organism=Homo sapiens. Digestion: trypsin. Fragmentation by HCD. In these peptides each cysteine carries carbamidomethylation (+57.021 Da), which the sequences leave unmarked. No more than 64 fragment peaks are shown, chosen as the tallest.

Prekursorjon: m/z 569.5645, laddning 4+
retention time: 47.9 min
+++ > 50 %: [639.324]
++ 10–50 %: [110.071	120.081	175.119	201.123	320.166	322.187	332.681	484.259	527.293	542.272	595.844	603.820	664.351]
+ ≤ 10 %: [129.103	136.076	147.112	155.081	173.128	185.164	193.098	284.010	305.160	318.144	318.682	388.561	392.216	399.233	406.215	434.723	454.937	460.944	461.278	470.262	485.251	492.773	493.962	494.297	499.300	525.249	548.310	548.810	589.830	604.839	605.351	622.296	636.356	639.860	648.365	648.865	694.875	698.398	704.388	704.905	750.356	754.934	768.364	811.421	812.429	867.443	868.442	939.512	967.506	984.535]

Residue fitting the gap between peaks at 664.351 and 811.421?
Between the peaks lies a gap of 147.070, matching phenylalanine (F), for which the residue mass is 147.068.

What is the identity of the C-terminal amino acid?
The residue is arginine (R).

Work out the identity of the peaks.
mz,ion
175.119,y1
322.187,y2
485.251,y3
542.272,y4
639.324,y5
320.166,y5^2
768.364,y6
867.443,y7
399.233,b3
527.293,b4
664.351,b5
332.681,b5^2
811.421,b6
406.215,b6^2
868.442,b7
434.723,b7^2
967.506,b8
484.259,b8^2
548.310,b9^2
648.365,b11^2
704.905,b12^2
305.160,y2-NH3
525.249,y4-NH3
622.296,y5-NH3
750.356,y6-H2O
595.844,b10-H2O^2
499.300,a4
636.356,a5
939.512,a8
155.081,int PG
173.128,int IS-CO
201.123,int IS
318.144,int PGY
110.071,immonium H
120.081,immonium F
136.076,immonium Y
548.810,b9^2+i
648.865,b11^2+i
812.429,b6+i

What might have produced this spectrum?
1. REIQHFGVKISIVEPGYFR [99%]

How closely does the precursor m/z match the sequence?
The theoretical value, m/z 569.5641, yields a relative error of +0.7 ppm.

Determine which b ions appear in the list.
b3, b4, b5, b6, b7, b8, b9, b11 and b12.

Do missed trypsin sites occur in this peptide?
The enzyme failed to cut after R1 and K9, giving a count of 2.

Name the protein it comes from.
17-beta-hydroxysteroid dehydrogenase type 6 (HSD17B6, O14756), residues 192 to 210.